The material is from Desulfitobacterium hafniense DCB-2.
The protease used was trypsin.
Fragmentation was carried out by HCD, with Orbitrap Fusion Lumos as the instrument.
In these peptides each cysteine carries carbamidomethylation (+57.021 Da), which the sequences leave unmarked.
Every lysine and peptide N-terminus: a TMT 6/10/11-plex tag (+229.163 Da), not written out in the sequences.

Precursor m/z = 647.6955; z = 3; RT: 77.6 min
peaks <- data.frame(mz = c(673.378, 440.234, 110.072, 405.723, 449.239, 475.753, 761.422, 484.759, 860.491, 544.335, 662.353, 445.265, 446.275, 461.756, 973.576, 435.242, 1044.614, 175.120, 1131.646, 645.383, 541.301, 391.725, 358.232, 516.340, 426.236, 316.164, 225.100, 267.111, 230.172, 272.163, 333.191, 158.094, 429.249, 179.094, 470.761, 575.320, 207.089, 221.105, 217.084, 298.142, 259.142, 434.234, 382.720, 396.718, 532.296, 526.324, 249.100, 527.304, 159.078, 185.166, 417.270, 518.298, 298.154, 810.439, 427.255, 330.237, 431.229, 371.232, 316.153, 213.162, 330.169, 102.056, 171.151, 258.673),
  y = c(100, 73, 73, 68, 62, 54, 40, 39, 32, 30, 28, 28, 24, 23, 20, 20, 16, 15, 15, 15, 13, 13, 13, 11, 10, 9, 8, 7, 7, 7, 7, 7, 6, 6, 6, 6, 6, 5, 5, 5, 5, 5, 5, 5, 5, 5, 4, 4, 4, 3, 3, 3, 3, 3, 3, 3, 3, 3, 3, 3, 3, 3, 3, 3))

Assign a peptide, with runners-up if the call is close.
QSVEHSALVVSELGTR
Chance of being right: 99%

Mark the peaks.
175.120 y1, 333.191 y3, 446.275 y4, 575.320 y5, 662.353 y6, 761.422 y7, 860.491 y8, 973.576 y9, 1044.614 y10, 1131.646 y11, 358.232 b1, 445.265 b2, 544.335 b3, 673.378 b4, 810.439 b5, 405.723 b5^2, 449.239 b6^2, 484.759 b7^2, 541.301 b8^2, 158.094 y1-NH3, 259.142 y2-NH3, 316.164 y3-NH3, 429.249 y4-NH3, 427.255 b2-H2O, 526.324 b3-H2O, 527.304 b3-NH3, 396.718 b5-H2O^2, 440.234 b6-H2O^2, 475.753 b7-H2O^2, 532.296 b8-H2O^2, 330.237 a1, 417.270 a2, 516.340 a3, 645.383 a4, 159.078 internal SA, 185.166 internal LV-CO, 207.089 internal HS-H2O, 213.162 internal LV, 217.084 internal SE, 225.100 internal HS, 249.100 internal EH-H2O, 267.111 internal EH, 272.163 internal SAL, 298.142 internal SVE-H2O, 316.153 internal SVE, 330.169 internal SEL, 371.232 internal SALV, 102.056 E immonium, 110.072 H immonium, 230.172 intact tag